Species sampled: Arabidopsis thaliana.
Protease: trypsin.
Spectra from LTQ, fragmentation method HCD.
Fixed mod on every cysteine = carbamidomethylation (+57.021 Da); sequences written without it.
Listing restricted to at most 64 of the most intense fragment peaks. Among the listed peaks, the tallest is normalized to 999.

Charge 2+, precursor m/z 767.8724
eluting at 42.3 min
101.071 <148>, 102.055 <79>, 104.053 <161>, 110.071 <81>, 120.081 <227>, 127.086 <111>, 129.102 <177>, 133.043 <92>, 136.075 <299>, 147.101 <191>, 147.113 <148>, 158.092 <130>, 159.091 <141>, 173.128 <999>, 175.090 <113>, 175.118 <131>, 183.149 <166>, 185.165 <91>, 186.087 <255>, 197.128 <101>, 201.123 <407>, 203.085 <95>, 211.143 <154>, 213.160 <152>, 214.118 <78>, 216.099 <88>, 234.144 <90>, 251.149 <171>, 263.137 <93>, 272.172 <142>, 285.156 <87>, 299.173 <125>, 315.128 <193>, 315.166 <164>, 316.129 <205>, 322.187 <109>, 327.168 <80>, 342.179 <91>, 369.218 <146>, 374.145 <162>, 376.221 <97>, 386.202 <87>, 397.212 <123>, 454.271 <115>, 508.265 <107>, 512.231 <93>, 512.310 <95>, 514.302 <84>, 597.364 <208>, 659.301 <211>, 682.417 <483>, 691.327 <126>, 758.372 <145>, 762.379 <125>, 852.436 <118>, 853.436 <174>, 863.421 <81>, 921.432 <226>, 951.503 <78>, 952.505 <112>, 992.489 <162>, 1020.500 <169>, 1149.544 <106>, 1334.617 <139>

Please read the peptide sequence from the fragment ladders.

The precursor is at m/z 767.8724, its charge is 2+, and its neutral mass is 1533.730 Da.

With water plus a proton (19.018) as the starting point, the y ladder from the C-terminus reads:
y1 147.113: +128.095 = K
y2 234.144: +87.031 = S
y4 512.231: +278.087 = a gap (could be D + Y, or M + M(+15.99), in either order)
y5 659.301: +147.070 = F
y6 758.372: +99.071 = V
y7 921.432: +163.060 = Y
y8 1020.500: +99.068 = V
y9 1149.544: +129.044 = E
y11 1334.617: +185.073 = a gap (could be A + N, or G + Q, in either order)
Subtract the last y ion from the whole peptide (MH+): 200.12 = a gap (could be L/I + S, or T + V, in either order)

The b ions, taken from the N-terminus, build up from a proton (1.007):
b2 201.123: +200.116 = a gap (could be L/I + S, or T + V, in either order)
b3 315.166: +114.043 = N
b4 386.202: +71.036 = A

Putting the steps together: [200.116 Da]NAEVYVF[278.087 Da]SK. This is not a full sequence.

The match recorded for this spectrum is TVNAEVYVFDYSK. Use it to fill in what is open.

- TV: calculated 200.116, observed 200.116
- DY: calculated 278.090, observed 278.087
Peptide mass: 1533.735 Da (calculated).

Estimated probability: 0.99
Fragment matches: imm(E) = 102.055; imm(F) = 120.081; y1-H2O = 129.102; imm(Y) = 136.075; y1 = 147.113; a2 = 173.128; b2 = 201.123; y2 = 234.144; VNA internal = 285.156; NAE internal = 315.128; b3 = 315.166; b4 = 386.202; y4 = 512.231; y5 = 659.301; y6 = 758.372; y7 = 921.432; y8 = 1020.500; y9 = 1149.544; y11 = 1334.617